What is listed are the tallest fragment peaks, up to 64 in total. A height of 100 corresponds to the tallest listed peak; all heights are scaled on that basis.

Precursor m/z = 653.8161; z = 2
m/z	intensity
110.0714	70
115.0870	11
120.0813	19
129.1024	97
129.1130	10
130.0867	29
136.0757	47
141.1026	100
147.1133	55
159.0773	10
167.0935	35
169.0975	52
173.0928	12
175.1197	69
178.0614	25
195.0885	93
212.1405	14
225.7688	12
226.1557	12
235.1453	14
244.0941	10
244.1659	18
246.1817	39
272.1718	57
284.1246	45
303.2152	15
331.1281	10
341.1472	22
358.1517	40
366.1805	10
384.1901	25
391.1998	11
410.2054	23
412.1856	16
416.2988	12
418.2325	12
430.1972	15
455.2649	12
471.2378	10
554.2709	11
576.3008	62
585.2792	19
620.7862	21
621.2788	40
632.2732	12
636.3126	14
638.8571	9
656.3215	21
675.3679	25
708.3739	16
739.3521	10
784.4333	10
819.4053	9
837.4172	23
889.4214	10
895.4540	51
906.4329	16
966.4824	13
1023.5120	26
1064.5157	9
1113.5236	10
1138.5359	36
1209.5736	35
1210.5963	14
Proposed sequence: PADGAGYVGTGDVK [confident]
PTMs: none; Formula: C56H87N15O21; Precursor error: -1.9 ppm; Explained intensity: 49%; Observed mass: 1305.618 Da
Explained peaks:
  147.1133 y(1)
  246.1817 y(2)
  418.2325 y(4)
  576.3008 y(6)
  675.3679 y(7)
  895.4540 y(9)
  966.4824 y(10)
  1023.5120 y(11)
  1138.5359 y(12)
  1209.5736 y(13)
  169.0975 b(2)
  284.1246 b(3)
  341.1472 b(4)
  412.1856 b(5)
  632.2732 b(7)
  129.1024 y(1)-H2O
  130.0867 y(1)-NH3
  141.1026 a(2)
  384.1901 a(5)
  159.0773 int GT
  244.0941 int ADG
  331.1281 int GTGD
  391.1998 int AGYV
  136.0757 Y immonium

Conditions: The protease used was trypsin. Spectra were acquired by HCD fragmentation.